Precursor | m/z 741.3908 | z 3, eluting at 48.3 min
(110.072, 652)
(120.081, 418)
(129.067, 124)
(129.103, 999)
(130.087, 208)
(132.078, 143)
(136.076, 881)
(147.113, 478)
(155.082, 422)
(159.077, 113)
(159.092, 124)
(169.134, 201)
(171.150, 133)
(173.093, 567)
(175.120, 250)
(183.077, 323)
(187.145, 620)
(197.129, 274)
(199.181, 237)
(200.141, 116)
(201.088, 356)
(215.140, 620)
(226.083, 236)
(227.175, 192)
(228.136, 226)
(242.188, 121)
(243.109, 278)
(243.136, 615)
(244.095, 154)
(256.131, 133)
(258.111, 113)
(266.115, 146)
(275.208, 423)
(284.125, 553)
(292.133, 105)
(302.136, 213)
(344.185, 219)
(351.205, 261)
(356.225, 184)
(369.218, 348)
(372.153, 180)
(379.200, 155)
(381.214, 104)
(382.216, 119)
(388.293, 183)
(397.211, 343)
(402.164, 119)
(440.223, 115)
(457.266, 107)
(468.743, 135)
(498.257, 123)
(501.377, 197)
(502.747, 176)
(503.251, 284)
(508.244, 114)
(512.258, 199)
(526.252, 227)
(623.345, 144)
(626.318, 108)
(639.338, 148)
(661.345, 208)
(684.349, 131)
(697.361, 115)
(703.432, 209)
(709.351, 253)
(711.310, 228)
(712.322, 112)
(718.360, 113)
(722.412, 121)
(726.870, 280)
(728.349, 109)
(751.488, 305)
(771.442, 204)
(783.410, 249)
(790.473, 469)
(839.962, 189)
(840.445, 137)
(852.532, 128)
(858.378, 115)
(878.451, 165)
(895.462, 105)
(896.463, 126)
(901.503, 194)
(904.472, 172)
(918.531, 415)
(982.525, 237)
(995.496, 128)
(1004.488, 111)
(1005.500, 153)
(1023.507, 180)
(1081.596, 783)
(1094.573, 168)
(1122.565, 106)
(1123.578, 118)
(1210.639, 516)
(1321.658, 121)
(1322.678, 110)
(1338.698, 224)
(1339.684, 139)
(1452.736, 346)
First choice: EATLELLNQEYQSSDIIKK [0.99]
Formula: C97H160N24O35
Explained intensity: 61%
Neutral mass: 2221.151 Da
Interpreted peaks: 147.113 = y1, 275.208 = y2, 388.293 = y3, 501.377 = y4, 703.432 = y6, 790.473 = y7, 918.531 = y8, 1081.596 = y9, 1210.639 = y10, 1338.698 = y11, 1452.736 = y12, 726.870 = y12++, 783.410 = y13++, 839.962 = y14++, 904.472 = y15++, 201.088 = b2, 302.136 = b3, 129.103 = y1-H2O, 130.087 = y1-NH3, 901.503 = y8-NH3, 1321.658 = y11-NH3, 661.345 = y11-NH3++, 718.360 = y12-NH3++, 895.462 = y15-H2O++, 183.077 = b2-H2O, 284.125 = b3-H2O, 397.211 = b4-H2O, 526.252 = b5-H2O, 639.338 = b6-H2O, 995.496 = b9-NH3, 1123.578 = b10-H2O, 173.093 = a2, 187.145 = int(TL-CO), 197.129 = int(TL-H2O), 199.181 = int(LL-CO), 200.141 = int(LN-CO), 215.140 = int(TL), 227.175 = int(LL), 228.136 = int(LN), 242.188 = int(IK), 243.109 = int(NQ), 243.136 = int(LE), 258.111 = int(QE), 344.185 = int(TLE), 372.153 = int(NQE), 457.266 = int(TLEL), 136.076 = immonium Y
Probable co-eluting peptide: SANEVM[Oxidation]LVIEAYK, charge 2, m/z 741.88; its peaks: 159.077 = b2, 381.214 = y3, 402.164 = b4, 623.345 = y5, 722.412 = y6, 982.525 = y8

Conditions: Peptides were generated by digestion with trypsin. Which fragmentation method? HCD.